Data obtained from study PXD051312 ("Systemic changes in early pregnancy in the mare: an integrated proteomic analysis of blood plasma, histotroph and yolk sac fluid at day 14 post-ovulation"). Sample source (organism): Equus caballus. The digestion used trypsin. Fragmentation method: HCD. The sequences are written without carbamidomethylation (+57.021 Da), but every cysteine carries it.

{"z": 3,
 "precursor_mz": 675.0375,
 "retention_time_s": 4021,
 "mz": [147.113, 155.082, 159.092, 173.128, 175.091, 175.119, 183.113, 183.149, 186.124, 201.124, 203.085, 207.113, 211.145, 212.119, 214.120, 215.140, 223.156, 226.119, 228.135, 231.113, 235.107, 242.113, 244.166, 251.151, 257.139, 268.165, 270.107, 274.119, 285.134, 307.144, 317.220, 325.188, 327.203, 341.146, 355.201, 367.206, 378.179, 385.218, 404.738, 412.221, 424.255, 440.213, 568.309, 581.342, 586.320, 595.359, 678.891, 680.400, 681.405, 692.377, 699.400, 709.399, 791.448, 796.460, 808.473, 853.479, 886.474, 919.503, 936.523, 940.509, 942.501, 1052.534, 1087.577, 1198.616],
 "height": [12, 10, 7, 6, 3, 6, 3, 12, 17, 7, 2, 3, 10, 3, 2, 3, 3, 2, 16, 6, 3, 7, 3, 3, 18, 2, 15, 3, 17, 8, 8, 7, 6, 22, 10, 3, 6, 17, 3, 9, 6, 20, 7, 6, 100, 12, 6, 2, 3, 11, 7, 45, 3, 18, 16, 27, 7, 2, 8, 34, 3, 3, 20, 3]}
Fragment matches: 147.113 is y1; 317.220 is y3; 586.320 is y6; 699.400 is y7; 796.460 is y8; 853.479 is y9; 940.509 is y10; 1087.577 is y11; 919.503 is y18++; 385.218 is b5; 595.359 is b7; 709.399 is b8; 355.201 is b8++; 808.473 is b9; 404.738 is b9++; 936.523 is b10; 568.309 is y6-H2O; 681.405 is y7-H2O; 1198.616 is y12-NH3; 367.206 is b5-H2O; 692.377 is b8-NH3; 791.448 is b9-NH3; 155.082 is internal-GP; 183.149 is internal-PL-CO; 186.124 is internal-GK; 207.113 is internal-FS-CO; 211.145 is internal-PL; 214.120 is internal-NV; 228.135 is internal-LN; 235.107 is internal-FS; 242.113 is internal-SGP; 268.165 is internal-GPL; 270.107 is internal-PGD; 325.188 is internal-PLN; 327.203 is internal-LNV; 341.146 is internal-PGDA; 424.255 is internal-PLNV; 440.213 is internal-PGDAV
Proposed peptide: GAGKAPLNVQFSGPLPGDAVK
How sure: confident, 99%
Could also be: n/a
PTMs: none; Calculated monoisotopic mass: 2022.0898 Da; Explained intensity: 78%; Cleavages seen: 13 of 20; Taxon: Equus caballus; Order not shown by the fragments: G1-G3, K4-A5, P6-L7, P16-D18, A19-V20